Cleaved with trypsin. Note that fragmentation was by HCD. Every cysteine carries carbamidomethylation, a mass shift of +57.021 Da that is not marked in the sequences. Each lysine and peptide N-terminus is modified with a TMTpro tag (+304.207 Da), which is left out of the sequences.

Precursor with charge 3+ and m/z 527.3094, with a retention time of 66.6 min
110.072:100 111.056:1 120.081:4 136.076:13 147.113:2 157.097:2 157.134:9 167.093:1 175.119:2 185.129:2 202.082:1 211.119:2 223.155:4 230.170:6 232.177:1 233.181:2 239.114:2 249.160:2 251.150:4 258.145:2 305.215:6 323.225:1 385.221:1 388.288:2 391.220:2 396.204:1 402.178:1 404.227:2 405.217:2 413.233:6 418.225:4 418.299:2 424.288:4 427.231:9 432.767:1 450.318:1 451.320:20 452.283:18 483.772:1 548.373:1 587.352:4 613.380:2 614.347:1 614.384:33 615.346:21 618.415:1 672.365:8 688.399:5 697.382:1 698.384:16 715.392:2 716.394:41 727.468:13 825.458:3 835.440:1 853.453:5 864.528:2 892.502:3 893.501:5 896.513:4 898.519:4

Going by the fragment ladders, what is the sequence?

The precursor has m/z 527.3094 and charge 3+, which gives a neutral mass of 1578.906 Da.

y series, read from the C-terminus, beginning at water plus a proton (19.018):
y1 451.320: +432.302 = K(+304.21)
y2 614.384: +163.064 = Y
y3 727.468: +113.084 = L/I
y4 864.528: +137.060 = H
From the end of the y ladder to the whole peptide (MH+): 715.39 = unidentified residues

Reading from the N-terminal end, the b series starts at a proton (1.007):
b1 452.283: +451.276 = F with the terminal +304.21
b2 615.346: +163.063 = Y
b3 716.394: +101.048 = T
b4 853.453: +137.059 = H
From the final b ion to the full peptide (MH+, water subtracted): 708.45 = unidentified residues

This spectrum was matched to FYTHLYK, which has a computed mass of 1578.906 Da. The masses do not tell L from I, so that choice is not read from the ladders.

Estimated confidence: 0.99
Ions assigned: 110.072 H immonium; 716.394 b3; 614.384 y2; 615.346 b2; 451.320 y1; 452.283 b1; 698.384 b3-H2O; 136.076 Y immonium; 727.468 y3; 427.231 b4 2+; 305.215 intact tag; 688.399 a3; 853.453 b4; 120.081 F immonium; 251.150 internal HL; 223.155 internal HL-CO; 424.288 a1; 587.352 a2; 418.225 b4-H2O 2+; 825.458 a4; 239.114 internal TH; 211.119 internal TH-CO; 864.528 y4; 402.178 internal YTH; 483.772 b5 2+; 432.767 y4 2+; 835.440 b4-H2O